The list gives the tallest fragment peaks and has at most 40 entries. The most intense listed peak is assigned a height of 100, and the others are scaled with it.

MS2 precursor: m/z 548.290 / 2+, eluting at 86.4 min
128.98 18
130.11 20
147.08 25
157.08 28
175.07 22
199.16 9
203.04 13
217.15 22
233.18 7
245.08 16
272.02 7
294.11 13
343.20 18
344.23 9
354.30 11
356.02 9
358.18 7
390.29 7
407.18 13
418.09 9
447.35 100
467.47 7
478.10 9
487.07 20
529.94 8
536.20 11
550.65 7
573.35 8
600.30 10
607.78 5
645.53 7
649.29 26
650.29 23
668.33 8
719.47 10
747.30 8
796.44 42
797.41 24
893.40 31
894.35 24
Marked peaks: y1+ +K (147.08); y2+ +F (294.11); y3+ +L (407.18); y4+ +E (536.20); y5+ +L (649.29); y6+ +F (796.44); y7+ +P (893.40); y7++ (447.35); b2+ +SD (203.04); y1-H2O+ (128.98); y1-NH3+ (130.11); a2+ (175.07); a3+ (272.02); y6+ isotope (797.41)
Putative IDs: {"SDPFLELFK": 0.99}
Mods: none
Theoretical neutral mass: 1094.5648 Da
Matched intensity: 54%
Bond coverage: 7 of 8
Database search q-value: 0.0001
Taxon: Xenopus laevis
Precursor neutral mass: 1094.565 Da

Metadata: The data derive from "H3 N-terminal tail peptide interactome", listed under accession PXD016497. Species: Xenopus laevis. Recorded for this sample: material: egg extract; extract: biotinylated H3.3 N-terminal tail peptide pull-down, streptavidin beads. Protease for the digest: trypsin. Instrument = Orbitrap Fusion; fragmentation = HCD. Fragment m/z values are accurate only to about 0.5.